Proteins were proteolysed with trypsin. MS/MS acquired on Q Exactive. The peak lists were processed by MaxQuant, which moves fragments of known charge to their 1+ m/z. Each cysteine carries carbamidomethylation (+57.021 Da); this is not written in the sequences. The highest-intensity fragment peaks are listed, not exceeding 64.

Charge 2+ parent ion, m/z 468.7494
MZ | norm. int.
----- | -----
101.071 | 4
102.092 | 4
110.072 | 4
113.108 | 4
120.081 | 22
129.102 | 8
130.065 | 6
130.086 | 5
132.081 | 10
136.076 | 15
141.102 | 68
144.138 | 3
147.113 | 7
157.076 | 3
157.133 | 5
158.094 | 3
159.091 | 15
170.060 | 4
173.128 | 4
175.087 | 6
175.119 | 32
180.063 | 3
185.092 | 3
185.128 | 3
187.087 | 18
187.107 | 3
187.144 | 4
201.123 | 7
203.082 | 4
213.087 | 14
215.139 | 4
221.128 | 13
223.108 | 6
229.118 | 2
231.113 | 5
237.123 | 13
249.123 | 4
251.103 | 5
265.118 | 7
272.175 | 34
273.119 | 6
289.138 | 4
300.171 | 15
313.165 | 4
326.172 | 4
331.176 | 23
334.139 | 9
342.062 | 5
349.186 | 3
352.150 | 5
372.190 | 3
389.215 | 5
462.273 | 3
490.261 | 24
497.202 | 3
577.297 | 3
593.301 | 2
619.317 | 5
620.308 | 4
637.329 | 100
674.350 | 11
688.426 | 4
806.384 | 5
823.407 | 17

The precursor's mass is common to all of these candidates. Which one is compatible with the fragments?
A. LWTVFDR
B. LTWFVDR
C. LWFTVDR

C - LWFTVDR. Matched b and y fragment ions: 4 for A, 4 for B and 6 for C.

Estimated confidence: secure
Explained peaks: y1 at 175.119, y3 at 389.215, y4 at 490.261, y5 at 637.329, y6 at 823.407, b2 at 300.171, y1-NH3 at 158.094, y2-NH3 at 273.119, y3-NH3 at 372.190, y4-NH3++ at 237.123, y5-H2O at 619.317, y5-NH3 at 620.308, y6-NH3 at 806.384, a2 at 272.175, internal TV-CO at 173.128, internal TV at 201.123, internal FT-CO at 221.128, internal FT-H2O at 231.113, internal FT at 249.123, imm F at 120.081, imm W at 159.091